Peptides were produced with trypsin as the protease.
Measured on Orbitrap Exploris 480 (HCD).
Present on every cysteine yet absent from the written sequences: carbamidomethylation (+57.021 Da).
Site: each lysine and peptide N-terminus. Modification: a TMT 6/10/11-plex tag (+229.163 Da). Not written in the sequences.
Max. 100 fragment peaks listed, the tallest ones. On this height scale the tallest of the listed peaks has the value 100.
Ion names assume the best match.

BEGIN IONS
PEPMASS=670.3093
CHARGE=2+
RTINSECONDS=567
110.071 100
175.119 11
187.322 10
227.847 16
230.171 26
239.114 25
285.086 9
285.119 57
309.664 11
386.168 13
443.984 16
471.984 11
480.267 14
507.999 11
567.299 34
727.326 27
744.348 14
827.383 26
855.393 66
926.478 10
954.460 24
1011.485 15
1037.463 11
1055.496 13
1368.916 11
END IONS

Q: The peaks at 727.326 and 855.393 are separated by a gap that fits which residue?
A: Measured gap 128.067 versus residue mass 128.059: a match to glutamine (Q).

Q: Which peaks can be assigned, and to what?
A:
imm H: 110.071
tag ion: 230.171
internal TH: 239.114
y2: 285.119
y3: 386.168
b2: 480.267
b3: 567.299
b4: 727.326
b5: 855.393
b6: 954.460
b7: 1055.496

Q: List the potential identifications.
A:
1. SYSCQVTHE [0.99]

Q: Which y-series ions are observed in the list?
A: y2 and y3.

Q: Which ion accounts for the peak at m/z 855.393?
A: m/z 855.393 = b5; the first 5 residues (SYSCQ), charge 1+.